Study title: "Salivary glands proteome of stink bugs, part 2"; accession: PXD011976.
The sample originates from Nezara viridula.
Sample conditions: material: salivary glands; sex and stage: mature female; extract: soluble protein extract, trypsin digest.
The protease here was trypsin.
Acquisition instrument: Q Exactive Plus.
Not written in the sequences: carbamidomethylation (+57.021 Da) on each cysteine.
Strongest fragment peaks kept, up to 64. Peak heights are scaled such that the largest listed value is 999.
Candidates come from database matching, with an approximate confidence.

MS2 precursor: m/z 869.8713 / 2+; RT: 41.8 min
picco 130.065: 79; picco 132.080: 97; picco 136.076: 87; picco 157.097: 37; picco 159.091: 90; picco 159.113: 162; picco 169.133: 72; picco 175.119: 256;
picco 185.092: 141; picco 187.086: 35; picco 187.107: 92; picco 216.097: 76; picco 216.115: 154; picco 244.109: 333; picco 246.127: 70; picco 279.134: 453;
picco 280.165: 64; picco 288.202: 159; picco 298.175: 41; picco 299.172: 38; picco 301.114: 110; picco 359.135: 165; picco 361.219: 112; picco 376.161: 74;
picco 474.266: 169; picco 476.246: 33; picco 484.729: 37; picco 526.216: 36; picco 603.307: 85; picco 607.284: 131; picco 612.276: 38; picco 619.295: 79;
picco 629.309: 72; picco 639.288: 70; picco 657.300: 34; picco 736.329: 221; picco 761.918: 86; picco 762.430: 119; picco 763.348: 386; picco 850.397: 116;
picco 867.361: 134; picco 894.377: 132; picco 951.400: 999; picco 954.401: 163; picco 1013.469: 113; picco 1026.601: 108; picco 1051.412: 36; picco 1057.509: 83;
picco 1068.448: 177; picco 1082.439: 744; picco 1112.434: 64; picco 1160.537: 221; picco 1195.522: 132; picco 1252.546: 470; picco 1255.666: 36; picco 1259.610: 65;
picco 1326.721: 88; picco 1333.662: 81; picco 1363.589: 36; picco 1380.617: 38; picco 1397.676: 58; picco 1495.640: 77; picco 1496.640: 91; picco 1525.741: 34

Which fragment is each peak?
175.12 = y1, 288.20 = y2, 474.27 = y4, 603.31 = y5, 763.35 = y6, 894.38 = y7, 951.40 = y8, 1082.44 = y9, 1195.52 = y10, 1252.55 = y11, 1380.62 = y12, 1495.64 = y13, 244.11 = b2, 359.14 = b3, 657.30 = b6, 1363.59 = y12-17, 639.29 = b6-18, 216.12 = a2, 299.17 = int(QGL), 301.11 = int(DQG), 159.09 = imm W, 1496.64 = y13 M+1

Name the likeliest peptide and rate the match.
GWDQGLMGMCEGEIR
Certainty: near certain, 99%

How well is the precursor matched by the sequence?
Using the theoretical m/z of 869.8709, one obtains an error of +0.4 ppm.

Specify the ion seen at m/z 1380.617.
Peak m/z 1380.617 -> y12: the last 12 residues (QGLMGMCEGEIR), charge 1+.